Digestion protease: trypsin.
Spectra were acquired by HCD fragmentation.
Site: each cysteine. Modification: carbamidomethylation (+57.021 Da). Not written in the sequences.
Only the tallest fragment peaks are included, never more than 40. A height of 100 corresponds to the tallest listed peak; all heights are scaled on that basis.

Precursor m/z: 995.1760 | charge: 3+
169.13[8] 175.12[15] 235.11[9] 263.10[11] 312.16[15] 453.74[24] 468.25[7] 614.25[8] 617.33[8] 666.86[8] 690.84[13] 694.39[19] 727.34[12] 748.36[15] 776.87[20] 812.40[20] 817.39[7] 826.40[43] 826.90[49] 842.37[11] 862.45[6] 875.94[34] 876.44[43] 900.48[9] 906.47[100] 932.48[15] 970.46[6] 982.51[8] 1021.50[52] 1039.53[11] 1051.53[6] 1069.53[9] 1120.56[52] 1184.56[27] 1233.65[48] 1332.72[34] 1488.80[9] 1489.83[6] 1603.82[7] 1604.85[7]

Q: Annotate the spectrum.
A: 175.12 is y(1), 694.39 is y(5), 906.47 is y(7), 453.74 is y(7)++, 1021.50 is y(8), 1120.56 is y(9), 1233.65 is y(10), 617.33 is y(10)++, 1332.72 is y(11), 666.86 is y(11)++, 1488.80 is y(13), 1603.82 is y(14), 900.48 is y(16)++, 263.10 is b(2), 614.25 is b(5), 727.34 is b(6), 842.37 is b(7), 970.46 is b(8), 1069.53 is b(9), 1184.56 is b(10), 690.84 is b(12)++, 748.36 is b(13)++, 776.87 is b(14)++, 826.40 is b(15)++, 875.94 is b(16)++, 932.48 is b(17)++, 1039.53 is b(19)++, 1051.53 is b(9)-H2O, 817.39 is b(15)-H2O++, 235.11 is a(2), 312.16 is int VDP, 468.25 is int PVDGV, 826.90 is b(15)++ isotope, 876.44 is b(16)++ isotope

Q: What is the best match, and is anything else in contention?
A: DFVDHLDKVDPVDGVVLVDPDYLKDR - almost certain, 99%

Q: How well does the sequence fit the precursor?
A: Theory gives m/z 995.1731; the error is then +2.9 ppm.

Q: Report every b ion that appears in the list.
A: b2, b5, b6, b7, b8, b9, b10, b12, b13, b14, b15, b16, b17 and b19.

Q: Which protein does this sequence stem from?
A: Beta-arrestin-2 (ARRB2, P32121), residues 27 to 52.

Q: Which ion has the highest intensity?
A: m/z 906.47 represents y(7), namely the last 7 residues (PDYLKDR), charge 1+.